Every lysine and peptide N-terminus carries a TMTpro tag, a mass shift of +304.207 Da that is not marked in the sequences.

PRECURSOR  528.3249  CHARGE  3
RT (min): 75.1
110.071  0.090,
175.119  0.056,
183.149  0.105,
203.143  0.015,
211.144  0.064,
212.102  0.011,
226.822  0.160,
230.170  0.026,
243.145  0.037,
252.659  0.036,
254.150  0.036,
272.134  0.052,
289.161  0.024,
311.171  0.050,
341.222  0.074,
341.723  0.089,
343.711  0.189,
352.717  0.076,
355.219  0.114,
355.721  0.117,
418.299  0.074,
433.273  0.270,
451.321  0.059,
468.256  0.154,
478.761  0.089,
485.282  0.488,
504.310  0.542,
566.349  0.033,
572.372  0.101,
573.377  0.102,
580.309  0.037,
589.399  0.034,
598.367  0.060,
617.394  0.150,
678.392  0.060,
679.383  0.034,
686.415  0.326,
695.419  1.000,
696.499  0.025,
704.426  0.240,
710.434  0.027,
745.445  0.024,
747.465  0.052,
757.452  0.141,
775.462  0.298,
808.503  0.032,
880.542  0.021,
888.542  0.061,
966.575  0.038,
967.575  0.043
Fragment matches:
ion	m/z
y1	175.119
int. LP-CO	183.149
int. LP	211.144
y4²⁺	243.145
y2-NH3	272.134
y2	289.161
int. PVN	311.171
b1	433.273
y4-NH3	468.256
y4	485.282
b2	504.310
a3	589.399
y5	598.367
b3	617.394
y6-NH3	678.392
b4-H2O	686.415
y6	695.419
b4	704.426
a5	747.465
b5-H2O	757.452
b5	775.462
y7	808.503
b6	888.542
y9	966.575
y9 M+1	967.575
Rank 1: QALSALPLPVNR 99%
Mods: only the fixed ones | Calculated monoisotopic mass: 1581.9527 Da | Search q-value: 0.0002 | Precursor neutral mass: 1581.953 Da | Order not fixed by the main ion series: P9-V10

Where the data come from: Digested with trypsin. Instrument of acquisition: Orbitrap Fusion Lumos.